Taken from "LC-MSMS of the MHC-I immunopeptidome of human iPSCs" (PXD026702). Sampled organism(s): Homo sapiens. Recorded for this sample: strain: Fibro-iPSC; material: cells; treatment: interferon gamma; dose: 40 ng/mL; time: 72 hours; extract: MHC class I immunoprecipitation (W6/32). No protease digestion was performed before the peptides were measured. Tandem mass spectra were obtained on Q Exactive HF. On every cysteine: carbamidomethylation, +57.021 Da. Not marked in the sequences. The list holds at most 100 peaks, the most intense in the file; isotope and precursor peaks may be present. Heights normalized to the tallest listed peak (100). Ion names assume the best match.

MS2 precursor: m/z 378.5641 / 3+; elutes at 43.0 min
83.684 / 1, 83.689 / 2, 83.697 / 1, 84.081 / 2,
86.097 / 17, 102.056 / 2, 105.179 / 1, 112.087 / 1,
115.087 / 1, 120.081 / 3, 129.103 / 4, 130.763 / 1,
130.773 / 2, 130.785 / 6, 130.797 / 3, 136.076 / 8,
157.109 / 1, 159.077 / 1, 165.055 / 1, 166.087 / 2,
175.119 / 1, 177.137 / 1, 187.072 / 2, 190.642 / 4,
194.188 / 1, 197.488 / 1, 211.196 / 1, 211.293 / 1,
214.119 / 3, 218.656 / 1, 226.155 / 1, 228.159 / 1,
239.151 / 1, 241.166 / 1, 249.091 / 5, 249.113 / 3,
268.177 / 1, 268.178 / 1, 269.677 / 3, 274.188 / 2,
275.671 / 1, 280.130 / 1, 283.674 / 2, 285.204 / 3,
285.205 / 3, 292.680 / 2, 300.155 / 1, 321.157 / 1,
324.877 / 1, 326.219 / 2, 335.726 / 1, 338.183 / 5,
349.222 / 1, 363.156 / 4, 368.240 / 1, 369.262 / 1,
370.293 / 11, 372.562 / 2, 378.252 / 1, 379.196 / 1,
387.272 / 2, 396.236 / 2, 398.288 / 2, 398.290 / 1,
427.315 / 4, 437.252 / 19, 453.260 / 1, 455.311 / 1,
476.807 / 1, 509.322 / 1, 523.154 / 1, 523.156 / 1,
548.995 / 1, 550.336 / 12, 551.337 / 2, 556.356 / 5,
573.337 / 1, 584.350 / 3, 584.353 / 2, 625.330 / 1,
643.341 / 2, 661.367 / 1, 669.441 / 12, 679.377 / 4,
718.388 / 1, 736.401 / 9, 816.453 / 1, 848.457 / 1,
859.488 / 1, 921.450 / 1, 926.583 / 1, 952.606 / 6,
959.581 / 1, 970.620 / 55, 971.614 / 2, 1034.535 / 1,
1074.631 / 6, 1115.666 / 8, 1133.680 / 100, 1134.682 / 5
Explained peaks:
ion	m/z
imm. K-NH3	84.081
imm. L/I	86.097
imm. E	102.056
imm. R-NH3	112.087
imm. Y	136.076
b3-H2O^2	190.642
b4^2	228.159
b2-NH3	268.177
y4^2	275.671
b5-H2O^2	283.674
b2	285.204
b5^2	292.680
int IGE	300.155
y2-NH3	321.157
y2	338.183
b6^2	349.222
int LVR	369.262
a3	370.293
precursor-H2O^3	372.562
b3	398.288
a4	427.315
y3	437.252
b4	455.311
b8^2	476.807
y4	550.336
y4 13C	551.337
a5	556.356
b5	584.350
y5-H2O	661.367
y5	679.377
y6-H2O	718.388
y6	736.401
b8	952.606
precursor	1133.680
precursor 13C	1134.682
Leading candidate: RKIGELVRY 99%
Mods: none
Theoretical neutral mass: 1132.6717 Da
Mass error: -1.1 ppm
Matched intensity: 59%
Backbone bonds with an ion: 7 of 8
Organism: Homo sapiens
Measured neutral mass: 1132.670 Da